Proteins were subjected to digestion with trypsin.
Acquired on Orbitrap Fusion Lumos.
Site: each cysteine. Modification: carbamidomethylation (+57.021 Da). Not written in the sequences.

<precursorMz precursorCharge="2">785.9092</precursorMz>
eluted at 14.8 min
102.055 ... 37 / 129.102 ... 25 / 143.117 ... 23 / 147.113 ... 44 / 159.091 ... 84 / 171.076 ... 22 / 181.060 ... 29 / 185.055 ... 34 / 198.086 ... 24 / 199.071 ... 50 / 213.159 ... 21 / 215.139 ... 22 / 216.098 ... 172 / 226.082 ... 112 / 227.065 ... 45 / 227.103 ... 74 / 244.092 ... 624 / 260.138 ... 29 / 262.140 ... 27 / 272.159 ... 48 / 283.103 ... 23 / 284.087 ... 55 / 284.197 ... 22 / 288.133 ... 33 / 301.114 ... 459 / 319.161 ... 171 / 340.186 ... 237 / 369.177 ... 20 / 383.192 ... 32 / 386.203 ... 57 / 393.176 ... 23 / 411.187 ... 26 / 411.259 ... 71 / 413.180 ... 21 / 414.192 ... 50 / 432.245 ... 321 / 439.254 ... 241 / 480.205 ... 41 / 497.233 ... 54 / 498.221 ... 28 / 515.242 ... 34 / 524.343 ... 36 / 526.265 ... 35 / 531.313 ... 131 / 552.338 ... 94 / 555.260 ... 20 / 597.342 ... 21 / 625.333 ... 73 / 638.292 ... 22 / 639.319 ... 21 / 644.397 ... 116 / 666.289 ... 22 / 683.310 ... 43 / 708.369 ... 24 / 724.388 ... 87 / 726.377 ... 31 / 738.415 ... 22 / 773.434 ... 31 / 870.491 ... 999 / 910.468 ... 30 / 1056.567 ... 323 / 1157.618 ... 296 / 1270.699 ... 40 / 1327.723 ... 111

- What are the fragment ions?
  147.113 -> y1 +K; 262.140 -> y2 +D; 319.161 -> y3 +G; 432.245 -> y4 +I; 531.313 -> y5 +V; 644.397 -> y6 +L; 773.434 -> y7 +E; 870.491 -> y8 +P; 1056.567 -> y9 +W; 1157.618 -> y10 +T; 1270.699 -> y11 +L; 1327.723 -> y12 +G; 244.092 -> b2 +NE; 301.114 -> b3 +G; 515.242 -> b5 +LT; 129.102 -> y1-H2O; 226.082 -> b2-H2O; 227.065 -> b2-NH3; 283.103 -> b3-H2O; 284.087 -> b3-NH3; 497.233 -> b5-H2O; 498.221 -> b5-NH3; 683.310 -> b6-H2O; 216.098 -> a2; 213.159 -> internal LV; 215.139 -> internal LT; 227.103 -> internal PE; 260.138 -> internal TW-CO; 272.159 -> internal GLT; 288.133 -> internal TW; 340.186 -> internal PEL; 413.180 -> internal WPE; 439.254 -> internal PELV; 526.265 -> internal WPEL; 552.338 -> internal PELVI; 102.055 -> immonium E; 159.091 -> immonium W

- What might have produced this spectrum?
  NEGLTWPELVIGDK
P(correct): 99%

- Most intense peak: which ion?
  Assignment for m/z 870.491: y8, i.e. the last 8 residues (PELVIGDK), charge 1+.

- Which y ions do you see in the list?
  y1, y2, y3, y4, y5, y6, y7, y8, y9, y10, y11 and y12.

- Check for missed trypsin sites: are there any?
  None present.

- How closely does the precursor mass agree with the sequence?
  From the calculated m/z, 785.9092, an error of 0.0 ppm follows.